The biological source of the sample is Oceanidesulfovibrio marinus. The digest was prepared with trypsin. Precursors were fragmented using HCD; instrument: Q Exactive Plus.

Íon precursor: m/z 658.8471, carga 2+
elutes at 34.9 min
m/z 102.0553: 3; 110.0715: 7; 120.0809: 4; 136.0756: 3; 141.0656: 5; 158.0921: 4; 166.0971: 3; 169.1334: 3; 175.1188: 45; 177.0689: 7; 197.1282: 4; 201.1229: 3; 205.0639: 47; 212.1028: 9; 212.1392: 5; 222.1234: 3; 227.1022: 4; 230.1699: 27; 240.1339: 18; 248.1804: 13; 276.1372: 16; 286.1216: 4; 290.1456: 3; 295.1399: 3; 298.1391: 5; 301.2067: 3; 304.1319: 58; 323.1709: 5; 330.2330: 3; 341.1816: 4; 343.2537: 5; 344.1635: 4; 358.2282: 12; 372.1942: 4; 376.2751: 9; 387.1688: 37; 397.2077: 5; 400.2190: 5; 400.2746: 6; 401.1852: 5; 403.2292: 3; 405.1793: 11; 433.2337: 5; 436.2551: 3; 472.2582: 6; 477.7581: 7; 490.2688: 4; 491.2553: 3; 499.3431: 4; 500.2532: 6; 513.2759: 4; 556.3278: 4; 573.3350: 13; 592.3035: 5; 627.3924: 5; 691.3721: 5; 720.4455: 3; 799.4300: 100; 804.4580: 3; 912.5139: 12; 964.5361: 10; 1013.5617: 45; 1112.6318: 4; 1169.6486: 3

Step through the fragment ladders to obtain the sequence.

Taking the precursor at m/z 658.8471 with its charge of 2+, we get a neutral mass of 1315.680 Da.

y ions read from the C-terminal end; the starting point is water plus a proton (19.018):
y1 175.1188: +156.1010 = R
y2 290.1456: +115.0268 = D
y3 403.2292: +113.0836 = L/I
y5 573.3350: +170.1058 = perhaps A + V, or G + L/I (order unknown)
y7 799.4300: +226.0950 = perhaps E + P (order unknown)
y8 912.5139: +113.0839 = L/I
y9 1013.5617: +101.0478 = T
y10 1112.6318: +99.0701 = V
y11 1169.6486: +57.0168 = G
Intact peptide (MH+) less the final y ion: 147.04 = M(+15.99)

The b ladder begins at 1.007 (a proton) and is read from the N-terminus:
b2 205.0639: +204.0566 = perhaps G + M(+15.99) (order unknown)
b3 304.1319: +99.0680 = V
b4 405.1793: +101.0474 = T

That gives M(ox)GVTL{226.0950}{170.1058}LDR; these steps do not settle the rest. I and L are not distinguished.

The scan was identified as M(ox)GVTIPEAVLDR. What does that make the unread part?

226.0950 Da is PE, whose residues add up to 226.095.
170.1058 Da is AV, whose residues add up to 170.106.
Total: 1315.681 Da calculated, 1315.680 Da from the precursor.

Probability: 99%
Labelled peaks: 102.0553 -> imm E, 141.0656 -> b2-CH4SO, 158.0921 -> y1-NH3, 175.1188 -> y1, 177.0689 -> a2, 201.1229 -> int(VT), 205.0639 -> b2, 227.1022 -> int(PE), 240.1339 -> b3-CH4SO, 276.1372 -> a3, 286.1216 -> b3-H2O, 290.1456 -> y2, 298.1391 -> int(PEA), 304.1319 -> b3, 341.1816 -> b4-CH4SO, 387.1688 -> b4-H2O, 397.2077 -> int(PEAV), 400.2190 -> y7^2, 403.2292 -> y3, 405.1793 -> b4, 500.2532 -> b5-H2O, 573.3350 -> y5, 799.4300 -> y7, 912.5139 -> y8, 1013.5617 -> y9, 1112.6318 -> y10, 1169.6486 -> y11